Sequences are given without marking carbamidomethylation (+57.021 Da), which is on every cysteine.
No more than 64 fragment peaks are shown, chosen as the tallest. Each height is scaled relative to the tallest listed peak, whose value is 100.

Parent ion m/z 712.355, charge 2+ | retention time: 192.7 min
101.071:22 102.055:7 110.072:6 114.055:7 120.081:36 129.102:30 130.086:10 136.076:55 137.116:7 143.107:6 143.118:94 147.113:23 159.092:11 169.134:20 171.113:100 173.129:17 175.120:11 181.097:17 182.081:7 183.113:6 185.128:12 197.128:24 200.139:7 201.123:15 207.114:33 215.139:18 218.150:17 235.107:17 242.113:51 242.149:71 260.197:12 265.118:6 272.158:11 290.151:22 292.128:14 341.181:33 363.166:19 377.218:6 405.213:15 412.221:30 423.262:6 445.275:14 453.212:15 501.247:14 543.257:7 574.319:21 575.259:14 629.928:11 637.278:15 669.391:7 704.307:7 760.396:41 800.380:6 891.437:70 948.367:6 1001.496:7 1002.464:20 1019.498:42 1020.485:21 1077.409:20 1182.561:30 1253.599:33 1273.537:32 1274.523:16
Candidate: AVAYQMWQ(+0.98)NLAK
Estimated probability: 98%
Mods: deamidation on Q8
Formula: C65H98N16O18S
Calculated mass: 1422.6966 Da
Share of listed intensity explained: 61%
Backbone bonds with an ion: 9 of 11
Source protein: Marginal zone B- and B1-cell-specific protein (MZB1, Q8WU39)
Measured neutral mass: 1422.695 Da
Order not fixed by the main ion series: A1-V2, N9-L10
Ions assigned:
101.071 22 immonium Q
102.055 7 unassigned
110.072 6 unassigned
114.055 7 unassigned
120.081 36 unassigned
129.102 30 y1-H2O
130.086 10 y1-NH3
136.076 55 immonium Y
137.116 7 unassigned
143.107 6 unassigned
143.118 94 a2
147.113 23 y1
159.092 11 immonium W
169.134 20 unassigned
171.113 100 b2
173.129 17 unassigned
175.120 11 unassigned
181.097 17 unassigned
182.081 7 unassigned
183.113 6 unassigned
185.128 12 internal LA
197.128 24 unassigned
200.139 7 y2-H2O
201.123 15 y2-NH3
207.114 33 internal AY-CO
215.139 18 unassigned
218.150 17 y2
235.107 17 internal AY
242.113 51 unassigned
242.149 71 b3
260.197 12 unassigned
265.118 6 unassigned
272.158 11 unassigned
290.151 22 unassigned
292.128 14 internal YQ
341.181 33 unassigned
363.166 19 internal AYQ
377.218 6 a4
405.213 15 b4
412.221 30 unassigned
423.262 6 unassigned
445.275 14 y4
453.212 15 unassigned
501.247 14 unassigned
543.257 7 internal WQ(+0.98)NL
574.319 21 y5
575.259 14 unassigned
629.928 11 unassigned
637.278 15 unassigned
669.391 7 unassigned
704.307 7 unassigned
760.396 41 y6
800.380 6 unassigned
891.437 70 y7
948.367 6 unassigned
1001.496 7 unassigned
1002.464 20 y8-NH3
1019.498 42 y8
1020.485 21 unassigned
1077.409 20 unassigned
1182.561 30 y9
1253.599 33 y10
1273.537 32 unassigned
1274.523 16 unassigned

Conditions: The specimen is from Homo sapiens. Protease used: trypsin. For these spectra the fragmentation method was HCD.